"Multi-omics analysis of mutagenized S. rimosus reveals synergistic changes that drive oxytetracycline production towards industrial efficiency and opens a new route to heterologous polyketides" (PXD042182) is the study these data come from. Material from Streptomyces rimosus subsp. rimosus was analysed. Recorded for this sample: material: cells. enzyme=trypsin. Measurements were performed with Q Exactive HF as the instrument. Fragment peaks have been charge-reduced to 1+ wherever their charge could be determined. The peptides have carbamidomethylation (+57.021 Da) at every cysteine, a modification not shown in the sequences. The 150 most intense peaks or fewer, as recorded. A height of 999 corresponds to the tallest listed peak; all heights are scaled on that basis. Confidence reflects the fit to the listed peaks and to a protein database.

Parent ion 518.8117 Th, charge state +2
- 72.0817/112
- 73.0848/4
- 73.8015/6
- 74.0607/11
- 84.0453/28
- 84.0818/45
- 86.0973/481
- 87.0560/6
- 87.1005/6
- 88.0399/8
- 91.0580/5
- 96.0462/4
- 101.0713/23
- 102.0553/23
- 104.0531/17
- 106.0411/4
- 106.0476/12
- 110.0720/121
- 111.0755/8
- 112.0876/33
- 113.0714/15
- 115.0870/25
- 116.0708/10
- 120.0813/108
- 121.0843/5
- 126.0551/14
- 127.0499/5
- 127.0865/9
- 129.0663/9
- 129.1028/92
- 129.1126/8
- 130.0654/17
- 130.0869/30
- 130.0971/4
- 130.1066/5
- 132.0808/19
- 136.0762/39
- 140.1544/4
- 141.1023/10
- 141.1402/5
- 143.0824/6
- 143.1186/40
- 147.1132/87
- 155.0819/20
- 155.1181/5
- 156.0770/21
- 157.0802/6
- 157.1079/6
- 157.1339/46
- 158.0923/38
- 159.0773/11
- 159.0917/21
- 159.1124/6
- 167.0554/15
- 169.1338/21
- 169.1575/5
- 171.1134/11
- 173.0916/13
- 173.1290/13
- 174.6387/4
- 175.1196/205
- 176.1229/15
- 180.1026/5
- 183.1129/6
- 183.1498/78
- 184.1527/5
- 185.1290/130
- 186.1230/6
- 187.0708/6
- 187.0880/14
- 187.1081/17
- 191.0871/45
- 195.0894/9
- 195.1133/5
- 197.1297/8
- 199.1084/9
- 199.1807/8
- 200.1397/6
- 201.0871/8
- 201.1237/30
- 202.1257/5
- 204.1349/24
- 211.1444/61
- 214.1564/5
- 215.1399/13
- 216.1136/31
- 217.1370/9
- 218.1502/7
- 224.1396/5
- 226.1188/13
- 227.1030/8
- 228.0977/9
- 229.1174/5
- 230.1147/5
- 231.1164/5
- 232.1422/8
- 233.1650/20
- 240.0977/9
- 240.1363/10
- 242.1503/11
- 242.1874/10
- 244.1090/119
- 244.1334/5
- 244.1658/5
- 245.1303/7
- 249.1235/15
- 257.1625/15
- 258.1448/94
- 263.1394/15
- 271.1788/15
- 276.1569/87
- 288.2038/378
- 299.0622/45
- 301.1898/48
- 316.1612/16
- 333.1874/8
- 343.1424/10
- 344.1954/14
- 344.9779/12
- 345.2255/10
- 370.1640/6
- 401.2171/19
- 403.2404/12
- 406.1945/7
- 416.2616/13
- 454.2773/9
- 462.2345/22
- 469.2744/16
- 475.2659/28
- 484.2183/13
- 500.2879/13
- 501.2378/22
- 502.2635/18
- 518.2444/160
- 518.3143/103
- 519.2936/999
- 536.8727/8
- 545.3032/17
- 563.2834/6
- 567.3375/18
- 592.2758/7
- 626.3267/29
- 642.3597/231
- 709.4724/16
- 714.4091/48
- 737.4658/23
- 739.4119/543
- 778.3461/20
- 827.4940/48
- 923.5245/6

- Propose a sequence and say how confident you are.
  LALPPEALGR [98%]

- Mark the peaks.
  175.1196 = y1 +R, 232.1422 = y2 +G, 345.2255 = y3 +L, 416.2616 = y4 +A, 545.3032 = y5 +E, 642.3597 = y6 +P, 739.4119 = y7 +P, 185.1290 = b2 +LA, 157.1079 = y1-H2O, 158.0923 = y1-NH3, 157.1339 = a2, 242.1503 = ALG internal, 84.0453 = immonium E-H2O, 86.0973 = immonium L/I, 102.0553 = immonium E, 112.0876 = immonium R-NH3, 129.1126 = immonium R, 87.1005 = immonium L/I 13C, 176.1229 = y1 13C

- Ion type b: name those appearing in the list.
  b2.

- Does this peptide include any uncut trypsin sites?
  No missed sites.

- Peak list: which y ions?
  y1, y2, y3, y4, y5, y6 and y7.

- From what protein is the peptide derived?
  Glycerate 2-kinase (garK, A0ABY3YVX4), residues 325 to 334.